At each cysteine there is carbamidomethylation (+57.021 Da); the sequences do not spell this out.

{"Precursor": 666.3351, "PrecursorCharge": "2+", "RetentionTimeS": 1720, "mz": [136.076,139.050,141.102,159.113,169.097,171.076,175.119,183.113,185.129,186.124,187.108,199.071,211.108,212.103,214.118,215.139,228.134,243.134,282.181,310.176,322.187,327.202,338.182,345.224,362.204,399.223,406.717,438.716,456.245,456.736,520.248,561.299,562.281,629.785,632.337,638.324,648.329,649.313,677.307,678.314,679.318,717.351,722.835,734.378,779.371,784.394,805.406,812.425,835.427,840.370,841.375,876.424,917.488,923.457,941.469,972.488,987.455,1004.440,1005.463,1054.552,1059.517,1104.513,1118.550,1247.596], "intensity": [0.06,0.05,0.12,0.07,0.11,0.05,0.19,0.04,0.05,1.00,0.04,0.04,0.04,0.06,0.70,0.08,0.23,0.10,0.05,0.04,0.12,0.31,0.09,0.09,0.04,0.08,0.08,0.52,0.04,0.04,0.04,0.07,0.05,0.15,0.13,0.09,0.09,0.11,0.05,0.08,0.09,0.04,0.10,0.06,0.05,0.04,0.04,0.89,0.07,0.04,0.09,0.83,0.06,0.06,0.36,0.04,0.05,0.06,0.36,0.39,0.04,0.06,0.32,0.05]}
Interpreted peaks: 175.119 y(1) +R, 345.224 y(3) +GL, 561.299 y(5) +SE, 632.337 y(6) +A, 779.371 y(7) +M[+15.9949], 876.424 y(8) +P, 438.716 y(8)(2+), 1005.463 y(9) +E, 1118.550 y(10) +I, 214.118 b(2) +NV, 327.202 b(3) +I, 456.245 b(4) +E, 812.425 y(8)-CH4SO, 406.717 y(8)-CH4SO(2+), 941.469 y(9)-CH4SO, 1054.552 y(10)-CH4SO, 310.176 b(3)-NH3, 841.375 b(8)-NH3, 186.124 a(2), 215.139 IE-CO internal, 243.134 IE internal
Proposed peptide: NVIEPM[+15.9949]ASEGLR - high
Chemical formula: C55H94N16O20S; Bonds covered: 8 of 11; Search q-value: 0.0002; Species: Mus musculus; Observed mass: 1330.656 Da; Residues whose order the peaks leave open: N1-V2, S8-E9, G10-L11

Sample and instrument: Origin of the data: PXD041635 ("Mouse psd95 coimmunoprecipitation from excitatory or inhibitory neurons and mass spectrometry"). Sample origin: Mus musculus. Sample conditions: genotype: PSD95-GFP knock-in, Cre in CaMKII excitatory neurons; neuron type: excitatory; extract: GFP nanobody pull-down of PSD95 complexes. Proteins were subjected to digestion with trypsin. Note that the data were acquired on LTQ with HCD fragmentation.